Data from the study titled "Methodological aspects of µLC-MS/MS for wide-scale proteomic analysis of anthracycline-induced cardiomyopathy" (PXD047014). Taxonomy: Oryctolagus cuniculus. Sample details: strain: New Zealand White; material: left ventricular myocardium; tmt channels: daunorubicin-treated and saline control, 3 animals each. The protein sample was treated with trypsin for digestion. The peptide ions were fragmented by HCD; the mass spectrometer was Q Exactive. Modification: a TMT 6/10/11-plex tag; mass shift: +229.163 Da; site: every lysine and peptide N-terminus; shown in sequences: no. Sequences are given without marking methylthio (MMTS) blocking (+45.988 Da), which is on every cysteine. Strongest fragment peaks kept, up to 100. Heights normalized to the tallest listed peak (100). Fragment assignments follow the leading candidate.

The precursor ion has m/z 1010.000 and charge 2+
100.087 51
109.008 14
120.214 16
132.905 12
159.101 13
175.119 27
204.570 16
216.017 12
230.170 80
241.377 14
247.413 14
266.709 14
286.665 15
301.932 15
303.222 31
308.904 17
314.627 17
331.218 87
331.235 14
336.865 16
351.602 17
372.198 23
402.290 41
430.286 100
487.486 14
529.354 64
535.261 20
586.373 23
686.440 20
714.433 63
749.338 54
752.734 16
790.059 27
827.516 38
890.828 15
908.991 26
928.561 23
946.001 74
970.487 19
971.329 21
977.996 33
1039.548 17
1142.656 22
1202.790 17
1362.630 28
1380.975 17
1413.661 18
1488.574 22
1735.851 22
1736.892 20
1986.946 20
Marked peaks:
- 175.119: y1
- 331.218: b1
- 430.286: b2
- 529.354: b3
- 586.373: b4
- 714.433: b5
- 827.516: b6
- 928.561: b7
- 1142.656: b9
- 303.222: a1
- 402.290: a2
- 686.440: a5
- 977.996: precursor-CH4SO²⁺
- 230.170: tag ion
Candidate sequences:
  TVVGQITVDM[Oxidation]M[Oxidation]YGGMR: 0.40
  TVVGQITVDMM[Oxidation]YGGM[Oxidation]R: 0.30
  TVVGQITVDM[Oxidation]MYGGM[Oxidation]R: 0.30
Protein match: Citrate synthase (CS, A0A5F9DU85) | Taxon: Oryctolagus cuniculus